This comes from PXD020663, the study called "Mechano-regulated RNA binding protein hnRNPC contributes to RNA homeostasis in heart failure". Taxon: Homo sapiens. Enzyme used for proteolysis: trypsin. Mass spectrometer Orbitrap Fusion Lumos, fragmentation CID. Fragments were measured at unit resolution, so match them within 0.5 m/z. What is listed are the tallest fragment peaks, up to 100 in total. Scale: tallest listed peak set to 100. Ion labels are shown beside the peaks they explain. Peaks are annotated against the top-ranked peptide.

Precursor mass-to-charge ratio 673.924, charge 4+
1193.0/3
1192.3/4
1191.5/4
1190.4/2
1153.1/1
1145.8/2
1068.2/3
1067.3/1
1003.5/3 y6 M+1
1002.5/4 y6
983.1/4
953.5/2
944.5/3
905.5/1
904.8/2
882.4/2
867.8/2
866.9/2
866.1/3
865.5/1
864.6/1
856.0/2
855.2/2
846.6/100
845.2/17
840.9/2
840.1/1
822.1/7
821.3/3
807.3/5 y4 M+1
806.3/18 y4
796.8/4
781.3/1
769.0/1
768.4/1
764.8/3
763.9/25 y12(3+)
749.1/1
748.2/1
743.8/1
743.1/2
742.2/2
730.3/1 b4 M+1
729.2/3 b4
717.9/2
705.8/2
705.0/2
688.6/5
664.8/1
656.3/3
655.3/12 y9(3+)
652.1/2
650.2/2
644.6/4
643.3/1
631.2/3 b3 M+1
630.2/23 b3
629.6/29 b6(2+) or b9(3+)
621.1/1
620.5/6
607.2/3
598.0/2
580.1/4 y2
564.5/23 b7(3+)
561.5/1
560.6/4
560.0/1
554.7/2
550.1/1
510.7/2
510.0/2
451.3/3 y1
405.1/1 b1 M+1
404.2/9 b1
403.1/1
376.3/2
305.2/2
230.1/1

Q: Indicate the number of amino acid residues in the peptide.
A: Length: 13 residues.

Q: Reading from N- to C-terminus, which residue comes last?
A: Lysine, symbol K.

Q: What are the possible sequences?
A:
1. [TMTpro]-VPEVPK[TMTpro]K[TMTpro]PVPEEK[TMTpro] | 0.99

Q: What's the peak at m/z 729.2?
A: What appears at m/z 729.2 is b4, namely the first 4 residues (VPEV), charge 1+.

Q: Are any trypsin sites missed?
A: Yes, 1; the enzyme did not cut after K6.

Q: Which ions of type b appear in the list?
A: b1, b3, b4 and b7.